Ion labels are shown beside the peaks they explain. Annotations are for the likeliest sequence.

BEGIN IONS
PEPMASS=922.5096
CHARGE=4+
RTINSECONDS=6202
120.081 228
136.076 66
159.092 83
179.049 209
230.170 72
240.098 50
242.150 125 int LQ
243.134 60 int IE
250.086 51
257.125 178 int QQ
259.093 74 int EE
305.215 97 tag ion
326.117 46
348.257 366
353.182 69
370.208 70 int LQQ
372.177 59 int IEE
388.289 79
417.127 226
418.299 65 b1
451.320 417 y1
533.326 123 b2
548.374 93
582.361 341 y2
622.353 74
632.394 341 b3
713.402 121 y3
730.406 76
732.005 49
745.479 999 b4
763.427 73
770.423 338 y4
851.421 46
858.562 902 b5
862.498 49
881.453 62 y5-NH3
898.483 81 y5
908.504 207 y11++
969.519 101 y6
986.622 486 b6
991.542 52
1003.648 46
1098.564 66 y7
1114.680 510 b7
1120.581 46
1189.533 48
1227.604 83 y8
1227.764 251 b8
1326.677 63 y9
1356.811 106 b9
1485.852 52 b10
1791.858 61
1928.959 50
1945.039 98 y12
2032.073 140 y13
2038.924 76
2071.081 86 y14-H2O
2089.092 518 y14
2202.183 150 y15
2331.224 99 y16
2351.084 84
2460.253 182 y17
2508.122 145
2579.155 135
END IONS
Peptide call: (tmtpro)-IDVLLQQIEELGSEGK(tmtpro)VEEAQGMMK(tmtpro), probability 0.99
Mods: a TMTpro tag on the N-terminus, a TMTpro tag on K16 and a TMTpro tag on K25; Chemical formula: C142[13C]21H275N33[15N]6O51S2; Precursor error: +0.0 ppm; Share of listed intensity explained: 74%; Backbone bonds with an ion: 23 of 24; Order taken from the database: G15-K16

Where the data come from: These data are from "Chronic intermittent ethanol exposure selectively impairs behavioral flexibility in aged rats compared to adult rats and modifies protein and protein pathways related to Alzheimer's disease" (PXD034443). The sample comes from Rattus norvegicus. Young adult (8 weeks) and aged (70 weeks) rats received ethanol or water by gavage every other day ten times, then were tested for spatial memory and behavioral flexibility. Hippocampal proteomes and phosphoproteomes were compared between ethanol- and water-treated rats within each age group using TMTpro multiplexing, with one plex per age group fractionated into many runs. Sample conditions: material: hippocampus; time: aged (70 weeks old at start); tmt mix: ethanol gavage and water gavage rats; fraction: 9. Digested with trypsin. These spectra were measured on Q Exactive HF.